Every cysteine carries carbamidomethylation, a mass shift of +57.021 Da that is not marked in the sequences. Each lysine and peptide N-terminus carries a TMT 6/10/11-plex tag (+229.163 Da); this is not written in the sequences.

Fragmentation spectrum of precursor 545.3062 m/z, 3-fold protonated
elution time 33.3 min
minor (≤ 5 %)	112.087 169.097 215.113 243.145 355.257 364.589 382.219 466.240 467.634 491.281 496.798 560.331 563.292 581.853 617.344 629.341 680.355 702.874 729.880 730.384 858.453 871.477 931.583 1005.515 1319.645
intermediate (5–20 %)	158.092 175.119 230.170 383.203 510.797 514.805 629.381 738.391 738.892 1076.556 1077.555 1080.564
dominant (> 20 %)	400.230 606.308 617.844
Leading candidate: FNDGKVDPAGR
Match confidence: 0.99
Modifications: only the fixed ones
Monoisotopic mass: 1632.8989 Da
Matched intensity: 73%
Bond coverage: 7 of 10
From protein: Regucalcin (Rgn, Q64374)
Protein positions: 102-112
Observed mass: 1632.897 Da
Labelled peaks:
175.119	y1
400.230	y4
514.805	y8++
629.341	y10++
491.281	b2
606.308	b3
510.797	b5++
560.331	b6++
617.844	b7++
158.092	y1-NH3
215.113	y2-NH3
382.219	y4-H2O
383.203	y4-NH3
169.097	internal PA
629.381	internal DGKV
112.087	imm(R-NH3)
230.170	intact tag

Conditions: Sample species: Mus musculus. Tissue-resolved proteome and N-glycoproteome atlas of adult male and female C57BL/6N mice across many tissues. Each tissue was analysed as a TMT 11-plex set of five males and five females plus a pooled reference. The sample: strain: C57BL/6N; sex: male and female mixed in TMT set. For digestion, trypsin was used. MS/MS on Orbitrap Exploris 240, fragmentation by HCD.